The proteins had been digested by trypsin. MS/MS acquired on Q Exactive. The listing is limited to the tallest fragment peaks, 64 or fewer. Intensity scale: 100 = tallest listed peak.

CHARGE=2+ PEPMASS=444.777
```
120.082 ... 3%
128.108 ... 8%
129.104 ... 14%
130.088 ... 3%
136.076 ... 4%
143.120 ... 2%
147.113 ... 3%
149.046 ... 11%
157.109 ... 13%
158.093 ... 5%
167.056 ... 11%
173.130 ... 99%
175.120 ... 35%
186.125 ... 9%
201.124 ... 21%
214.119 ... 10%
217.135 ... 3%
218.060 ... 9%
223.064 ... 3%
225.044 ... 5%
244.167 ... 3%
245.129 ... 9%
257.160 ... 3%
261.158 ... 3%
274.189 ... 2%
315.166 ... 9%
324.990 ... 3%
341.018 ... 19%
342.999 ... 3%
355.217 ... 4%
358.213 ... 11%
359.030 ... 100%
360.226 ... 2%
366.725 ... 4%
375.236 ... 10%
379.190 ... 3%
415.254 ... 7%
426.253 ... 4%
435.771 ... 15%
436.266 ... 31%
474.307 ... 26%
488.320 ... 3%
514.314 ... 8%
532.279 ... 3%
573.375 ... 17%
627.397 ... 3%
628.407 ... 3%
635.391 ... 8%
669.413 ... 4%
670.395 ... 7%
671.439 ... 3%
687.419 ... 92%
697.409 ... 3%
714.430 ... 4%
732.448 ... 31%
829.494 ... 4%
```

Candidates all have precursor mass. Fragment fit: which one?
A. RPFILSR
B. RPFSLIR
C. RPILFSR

The answer is A. In terms of matched b and y ions, the counts are 9 for A, 6 for B and 6 for C.

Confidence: firm, 99%
Ion assignments: 120.082 (Imm-F) | 157.109 (y1-H2O) | 158.093 (y1-NH3) | 175.120 (y1) | 245.129 (y2-NH3) | 358.213 (y3-NH3) | 366.725 (y6++) | 375.236 (y3) | 435.771 (precursor-H2O++) | 436.266 (precursor-NH3++) | 488.320 (y4) | 514.314 (b4) | 627.397 (b5) | 635.391 (y5) | 697.409 (b6-NH3) | 714.430 (b6) | 732.448 (y6)